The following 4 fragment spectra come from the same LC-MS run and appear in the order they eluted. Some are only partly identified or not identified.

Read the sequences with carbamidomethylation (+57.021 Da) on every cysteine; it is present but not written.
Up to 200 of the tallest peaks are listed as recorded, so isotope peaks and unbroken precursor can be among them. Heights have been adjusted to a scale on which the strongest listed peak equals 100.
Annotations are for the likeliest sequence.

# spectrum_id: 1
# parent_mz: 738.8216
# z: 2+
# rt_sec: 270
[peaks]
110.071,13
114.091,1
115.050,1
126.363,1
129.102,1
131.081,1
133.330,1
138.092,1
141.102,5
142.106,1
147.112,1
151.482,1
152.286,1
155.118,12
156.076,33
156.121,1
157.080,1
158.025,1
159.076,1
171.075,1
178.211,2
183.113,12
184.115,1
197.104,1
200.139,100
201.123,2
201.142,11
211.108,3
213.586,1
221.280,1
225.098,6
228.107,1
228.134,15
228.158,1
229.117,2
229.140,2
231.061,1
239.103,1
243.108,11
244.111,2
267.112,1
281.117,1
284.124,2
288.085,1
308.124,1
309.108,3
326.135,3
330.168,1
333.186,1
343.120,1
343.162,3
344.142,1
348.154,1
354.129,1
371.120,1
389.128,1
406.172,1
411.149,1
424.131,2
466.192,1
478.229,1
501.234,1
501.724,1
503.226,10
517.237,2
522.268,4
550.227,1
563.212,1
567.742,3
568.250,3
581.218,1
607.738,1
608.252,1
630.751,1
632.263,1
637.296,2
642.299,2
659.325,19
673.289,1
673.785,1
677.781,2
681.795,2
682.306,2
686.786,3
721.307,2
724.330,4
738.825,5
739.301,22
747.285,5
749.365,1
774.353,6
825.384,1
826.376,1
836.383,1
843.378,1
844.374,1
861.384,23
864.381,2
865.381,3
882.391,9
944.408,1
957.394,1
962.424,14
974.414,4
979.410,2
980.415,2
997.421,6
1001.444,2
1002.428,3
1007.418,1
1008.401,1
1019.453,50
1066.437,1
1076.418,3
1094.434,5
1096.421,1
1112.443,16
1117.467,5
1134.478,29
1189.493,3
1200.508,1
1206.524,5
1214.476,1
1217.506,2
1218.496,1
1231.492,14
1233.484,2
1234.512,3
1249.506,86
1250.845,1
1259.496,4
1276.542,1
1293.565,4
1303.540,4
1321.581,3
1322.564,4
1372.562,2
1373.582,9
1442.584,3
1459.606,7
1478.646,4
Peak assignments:
- 147.112: y1
- 974.414: y8
- 1234.512: y10
- 503.226: b4
- 1112.443: b9
- 1259.496: b10
- 129.102: y1-H2O
- 200.139: y2-H2O
- 201.123: y2-NH3
- 348.154: y3-NH3
- 957.394: y8-NH3
- 1217.506: y10-NH3
- 1094.434: b9-H2O
- 1231.492: a10
- 738.825: precursor^2
- 201.142: y2-H2O iso1
Rank 1: LEMEDYPSFM(+15.99)AK
Probability: 80%
Runners-up: something else - 20%

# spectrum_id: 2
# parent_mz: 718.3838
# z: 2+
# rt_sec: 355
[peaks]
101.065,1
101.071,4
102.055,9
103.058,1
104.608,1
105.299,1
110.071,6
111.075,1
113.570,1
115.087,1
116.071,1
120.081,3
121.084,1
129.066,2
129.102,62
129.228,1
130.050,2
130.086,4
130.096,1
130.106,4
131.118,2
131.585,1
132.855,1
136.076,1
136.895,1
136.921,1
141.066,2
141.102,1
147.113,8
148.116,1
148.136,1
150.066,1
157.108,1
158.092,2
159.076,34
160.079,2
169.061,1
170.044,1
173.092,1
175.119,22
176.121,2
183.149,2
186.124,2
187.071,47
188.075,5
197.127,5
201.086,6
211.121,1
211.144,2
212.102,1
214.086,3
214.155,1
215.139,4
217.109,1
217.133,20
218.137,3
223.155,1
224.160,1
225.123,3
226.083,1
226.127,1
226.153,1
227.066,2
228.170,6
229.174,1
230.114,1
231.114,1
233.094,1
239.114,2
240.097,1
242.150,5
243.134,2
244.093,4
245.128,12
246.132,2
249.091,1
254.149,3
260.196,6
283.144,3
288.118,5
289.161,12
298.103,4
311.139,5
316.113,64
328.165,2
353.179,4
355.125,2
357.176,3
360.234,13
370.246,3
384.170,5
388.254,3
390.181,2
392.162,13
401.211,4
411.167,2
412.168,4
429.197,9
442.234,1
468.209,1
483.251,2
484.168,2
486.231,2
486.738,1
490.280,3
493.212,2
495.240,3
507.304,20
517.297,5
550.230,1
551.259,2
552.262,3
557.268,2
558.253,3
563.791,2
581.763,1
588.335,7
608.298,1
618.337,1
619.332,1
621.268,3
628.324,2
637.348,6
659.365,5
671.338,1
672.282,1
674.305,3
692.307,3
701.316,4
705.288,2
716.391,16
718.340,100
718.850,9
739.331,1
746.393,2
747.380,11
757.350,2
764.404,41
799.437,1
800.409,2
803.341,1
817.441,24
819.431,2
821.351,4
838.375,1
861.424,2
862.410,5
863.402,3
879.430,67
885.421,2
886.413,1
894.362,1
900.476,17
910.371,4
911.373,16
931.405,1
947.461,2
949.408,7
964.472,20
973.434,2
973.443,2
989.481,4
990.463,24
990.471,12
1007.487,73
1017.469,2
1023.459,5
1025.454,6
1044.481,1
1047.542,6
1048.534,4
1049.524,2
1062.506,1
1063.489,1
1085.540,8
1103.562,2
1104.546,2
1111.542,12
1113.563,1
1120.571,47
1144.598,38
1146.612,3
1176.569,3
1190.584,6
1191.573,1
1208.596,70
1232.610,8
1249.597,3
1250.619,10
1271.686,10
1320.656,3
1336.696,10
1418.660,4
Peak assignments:
- 147.113: y1
- 260.196: y2
- 388.254: y3
- 517.297: y4
- 588.335: y5
- 659.365: y6
- 716.391: y7
- 817.441: y8
- 964.472: y9
- 1111.542: y10
- 1208.596: y11
- 1336.696: y12
- 228.170: b2
- 619.332: b5
- 1176.569: b11
- 129.102: y1-H2O
- 130.086: y1-NH3
- 370.246: y3-H2O
- 800.409: y8-NH3
- 900.476: y9-CH4SO
- 1047.542: y10-CH4SO
- 1144.598: y11-CH4SO
- 1190.584: y11-H2O
- 1191.573: y11-NH3
- 211.144: b2-NH3
- 101.071: imm. Q
- 102.055: imm. E
- 120.081: imm. F
- 103.058: imm. E iso1
- 121.084: imm. F iso1
- 148.116: y1 iso1
- 229.174: b2 iso1
Rank 1: VKPFM(+15.99)TGAAEQIK
Probability: 99%
Runners-up: nothing close

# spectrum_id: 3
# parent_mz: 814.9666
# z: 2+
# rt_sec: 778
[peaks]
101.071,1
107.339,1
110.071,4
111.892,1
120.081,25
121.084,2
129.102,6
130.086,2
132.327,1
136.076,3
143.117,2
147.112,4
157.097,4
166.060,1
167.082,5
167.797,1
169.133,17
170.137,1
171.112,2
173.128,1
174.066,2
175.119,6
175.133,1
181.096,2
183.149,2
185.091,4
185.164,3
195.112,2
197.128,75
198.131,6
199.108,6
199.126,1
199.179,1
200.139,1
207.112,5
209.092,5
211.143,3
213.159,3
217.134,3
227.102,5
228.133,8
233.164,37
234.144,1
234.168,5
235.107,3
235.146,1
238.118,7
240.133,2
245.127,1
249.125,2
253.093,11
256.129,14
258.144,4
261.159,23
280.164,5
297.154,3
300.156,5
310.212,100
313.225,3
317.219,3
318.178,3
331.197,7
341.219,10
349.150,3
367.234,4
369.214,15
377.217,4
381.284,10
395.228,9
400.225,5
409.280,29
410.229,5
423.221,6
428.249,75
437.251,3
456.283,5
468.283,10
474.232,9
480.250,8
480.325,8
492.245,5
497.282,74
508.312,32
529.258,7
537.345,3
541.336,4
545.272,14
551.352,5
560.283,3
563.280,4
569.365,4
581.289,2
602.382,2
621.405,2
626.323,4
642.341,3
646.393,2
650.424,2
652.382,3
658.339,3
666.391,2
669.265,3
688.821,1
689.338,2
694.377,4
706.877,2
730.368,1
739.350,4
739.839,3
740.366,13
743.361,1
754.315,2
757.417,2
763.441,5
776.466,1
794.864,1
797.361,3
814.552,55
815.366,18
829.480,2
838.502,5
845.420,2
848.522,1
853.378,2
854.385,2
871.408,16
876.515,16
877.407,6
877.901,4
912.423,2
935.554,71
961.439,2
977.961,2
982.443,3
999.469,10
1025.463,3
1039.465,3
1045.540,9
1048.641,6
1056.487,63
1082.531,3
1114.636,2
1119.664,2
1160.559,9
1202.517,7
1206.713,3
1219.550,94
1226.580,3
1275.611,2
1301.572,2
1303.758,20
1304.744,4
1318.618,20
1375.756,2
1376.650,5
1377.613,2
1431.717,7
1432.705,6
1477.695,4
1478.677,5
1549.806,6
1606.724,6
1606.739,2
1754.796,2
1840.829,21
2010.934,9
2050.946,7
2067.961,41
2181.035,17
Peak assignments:
- 147.112: y1
- 234.144: y2
- 331.197: y3
- 428.249: y4
- 541.336: y5
- 838.502: y8
- 935.554: y9
- 468.283: y9^2
- 1048.641: y10
- 1119.664: y11
- 1206.713: y12
- 1303.758: y13
- 652.382: y13^2
- 227.102: b2
- 423.221: b4
- 581.289: b6
- 694.377: b7
- 129.102: y1-H2O
- 130.086: y1-NH3
- 209.092: b2-H2O
- 492.245: b5-H2O
- 563.280: b6-H2O
- 199.108: a2
- 395.228: a4
Rank 1: EPVPSALPPSLIPPSK
Probability: 99%
Runners-up: nothing close

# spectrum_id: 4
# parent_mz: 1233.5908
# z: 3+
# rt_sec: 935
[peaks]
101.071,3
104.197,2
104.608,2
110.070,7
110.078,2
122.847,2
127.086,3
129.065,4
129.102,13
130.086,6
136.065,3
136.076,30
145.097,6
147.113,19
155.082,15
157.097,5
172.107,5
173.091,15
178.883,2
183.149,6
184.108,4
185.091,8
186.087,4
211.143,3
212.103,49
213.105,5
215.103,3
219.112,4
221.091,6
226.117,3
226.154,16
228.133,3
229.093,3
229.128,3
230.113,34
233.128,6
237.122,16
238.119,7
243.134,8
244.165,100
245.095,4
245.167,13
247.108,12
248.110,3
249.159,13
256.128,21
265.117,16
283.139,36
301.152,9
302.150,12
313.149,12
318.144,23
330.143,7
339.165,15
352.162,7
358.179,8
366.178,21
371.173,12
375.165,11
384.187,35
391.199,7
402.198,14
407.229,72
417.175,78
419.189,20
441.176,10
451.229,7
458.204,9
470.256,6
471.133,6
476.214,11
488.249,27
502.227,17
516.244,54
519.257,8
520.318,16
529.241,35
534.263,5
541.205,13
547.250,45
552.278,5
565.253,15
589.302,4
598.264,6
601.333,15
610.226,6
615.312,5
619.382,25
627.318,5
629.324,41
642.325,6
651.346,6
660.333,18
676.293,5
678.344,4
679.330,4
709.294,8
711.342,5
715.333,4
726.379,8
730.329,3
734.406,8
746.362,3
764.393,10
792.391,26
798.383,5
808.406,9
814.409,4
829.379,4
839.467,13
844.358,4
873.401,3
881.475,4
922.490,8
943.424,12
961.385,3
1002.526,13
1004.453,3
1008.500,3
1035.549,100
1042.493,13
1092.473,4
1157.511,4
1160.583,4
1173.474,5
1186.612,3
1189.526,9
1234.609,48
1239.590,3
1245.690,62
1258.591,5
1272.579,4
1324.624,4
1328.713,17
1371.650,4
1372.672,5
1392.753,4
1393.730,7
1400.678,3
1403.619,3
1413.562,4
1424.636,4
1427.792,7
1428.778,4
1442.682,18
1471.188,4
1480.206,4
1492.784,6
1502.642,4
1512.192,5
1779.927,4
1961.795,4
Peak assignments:
- 147.113: y1
- 244.165: y2
- 407.229: y3
- 520.318: y4
- 619.382: y5
- 734.406: y6
- 881.475: y7
- 1035.549: y9
- 1245.690: y11
- 1160.583: y20^2
- 129.065: b2
- 230.113: b3
- 301.152: b4
- 402.198: b5
- 678.344: b7
- 129.102: y1-H2O
- 130.086: y1-NH3
- 226.154: y2-H2O
- 1427.792: y13-CH4SO
- 212.103: b3-H2O
- 283.139: b4-H2O
- 384.187: b5-H2O
- 547.250: b6-H2O
- 660.333: b7-H2O
- 101.071: a2
- 127.086: int. PG-CO
- 145.097: int. AT-CO
- 155.082: int. PG
- 173.091: int. AT
- 183.149: int. PL-CO
- 211.143: int. PL
- 215.103: int. DV
- 229.093: int. NN
- 237.122: int. TY-CO
- 243.134: int. IE
- 245.095: int. M(+15.99)P
- 247.108: int. TY-H2O
- 265.117: int. TY
- 302.150: int. PGF
- 352.162: int. HDV
- 358.179: int. M(+15.99)PL
- 366.178: int. IHD
- 417.175: int. PGFD
- 419.189: int. GFDV
- 451.229: int. HDVV
- 516.244: int. PGFDV
- 629.324: int. PGFDVI
- 110.070: imm. H
- 136.076: imm. Y
- 213.105: b3-H2O iso1
- 245.167: y2 iso1
- 248.110: int. TY-H2O iso1
Rank 1: GATATYIEEDDVNNYSIHDVVM(+15.99)PLPGFDVIYPK
Probability: 90%
Runners-up: nothing close

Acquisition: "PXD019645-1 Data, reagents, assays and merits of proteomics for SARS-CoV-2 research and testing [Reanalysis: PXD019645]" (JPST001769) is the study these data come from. The data also served to build spectral libraries for DIA and PRM assays of SARS-CoV-2 proteins. The proteins had been digested by trypsin. Instrument of acquisition: Orbitrap Fusion Lumos.